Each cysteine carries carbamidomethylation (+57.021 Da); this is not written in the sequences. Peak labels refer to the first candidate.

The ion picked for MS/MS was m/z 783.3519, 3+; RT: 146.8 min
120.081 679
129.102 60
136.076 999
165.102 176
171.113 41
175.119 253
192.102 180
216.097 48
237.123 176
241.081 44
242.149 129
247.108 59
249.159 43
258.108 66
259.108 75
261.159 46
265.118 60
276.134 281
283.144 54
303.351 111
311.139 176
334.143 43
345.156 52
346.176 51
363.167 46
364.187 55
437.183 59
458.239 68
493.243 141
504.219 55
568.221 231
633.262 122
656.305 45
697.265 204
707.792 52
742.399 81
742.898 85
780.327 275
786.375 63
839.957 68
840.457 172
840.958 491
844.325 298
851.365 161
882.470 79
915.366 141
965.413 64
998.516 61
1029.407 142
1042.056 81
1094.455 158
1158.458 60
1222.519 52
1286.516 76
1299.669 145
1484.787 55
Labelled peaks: {"y1": 175.12, "y3": 437.18, "y4": 568.22, "y5": 697.27, "y6": 844.33, "y7": 915.37, "y8": 1029.41, "y9": 1158.46, "y10": 1286.52, "b2": 276.13, "b3": 363.17, "b6": 786.38, "y4-64": 504.22, "y5-64": 633.26, "y6-64": 780.33, "y7-64": 851.37, "y8-64": 965.41, "y9-64": 1094.46, "y10-64": 1222.52, "b2-17": 259.11, "b3-18": 345.16, "b4-18": 458.24, "internal-QS": 216.10, "internal-LQ": 242.15, "internal-QE": 258.11, "internal-YF-28": 283.14, "internal-YF": 311.14, "internal-SLY-18": 346.18, "internal-SLY": 364.19, "imm. F": 120.08, "imm. Y": 136.08}
First choice: FQSLYFYLQENAFEMM[Oxidation]DR
Confidence in the match: fairly high
Lower-ranked matches: FQSLYFYLQENAFEM[Oxidation]MDR (very low)
Too few site-determining ions to place the modification firmly.
Elemental formula: C107H150N24O32S2; Error: +2.1 ppm; Backbone bonds with an ion: 12 of 17; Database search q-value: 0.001; Order taken from the database: F1-Q2, L4-F6, Y7-L8, M16-D17

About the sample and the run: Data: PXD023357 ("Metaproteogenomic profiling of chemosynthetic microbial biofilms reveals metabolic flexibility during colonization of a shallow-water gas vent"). Conditions of this sample: organism: microbial mat metagenome (Epsilon- and Gammaproteobacteria); material: filamentous microbial biofilm; setting: shallow-water marine gas vent, about 3 m depth; extract: total protein, Laemmli buffer and urea, in-gel trypsin digest; method: label-free nanoLC-MS/MS, C18, Q Exactive HF, data-dependent acquisition. Enzymatic digestion was performed using trypsin.